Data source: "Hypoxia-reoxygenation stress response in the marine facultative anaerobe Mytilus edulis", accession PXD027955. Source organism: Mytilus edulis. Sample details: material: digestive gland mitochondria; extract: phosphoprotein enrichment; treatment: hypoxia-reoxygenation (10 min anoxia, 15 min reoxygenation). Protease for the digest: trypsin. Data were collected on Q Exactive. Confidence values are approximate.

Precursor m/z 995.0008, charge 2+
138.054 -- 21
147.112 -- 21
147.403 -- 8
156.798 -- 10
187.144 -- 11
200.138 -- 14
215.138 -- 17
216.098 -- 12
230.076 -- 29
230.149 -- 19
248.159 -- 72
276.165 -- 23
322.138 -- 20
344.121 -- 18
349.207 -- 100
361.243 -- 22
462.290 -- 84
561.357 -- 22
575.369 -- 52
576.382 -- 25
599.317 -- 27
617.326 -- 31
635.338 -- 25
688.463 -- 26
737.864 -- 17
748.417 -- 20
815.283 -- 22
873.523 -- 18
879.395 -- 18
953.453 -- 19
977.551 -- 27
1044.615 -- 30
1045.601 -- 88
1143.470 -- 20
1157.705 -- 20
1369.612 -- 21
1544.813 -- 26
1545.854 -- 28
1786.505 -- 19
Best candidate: NDNTSGNELGNNALIITTK
Probability correct: 99%
Modifications: none | Molecular formula: C81H137N25O33 | Monoisotopic mass: 1987.9811 Da | Precursor mass error: +3.0 ppm | Matched intensity: 51% | Bonds covered: 11 of 18 | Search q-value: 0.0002 | Residues the ladder does not order: N1-D2, S5-E8, G10-A13
Assignments:
- 147.112: y_1 +K
- 248.159: y_2 +T
- 349.207: y_3 +T
- 462.290: y_4 +I
- 575.369: y_5 +I
- 688.463: y_6 +L
- 1044.615: y_10
- 1157.705: y_11 +L
- 1544.813: y_15
- 230.076: b_2 +ND
- 344.121: b_3 +N
- 230.149: y_2-18
- 815.283: b_8-17
- 187.144: int. IT-28
- 215.138: int. IT
- 216.098: int. NT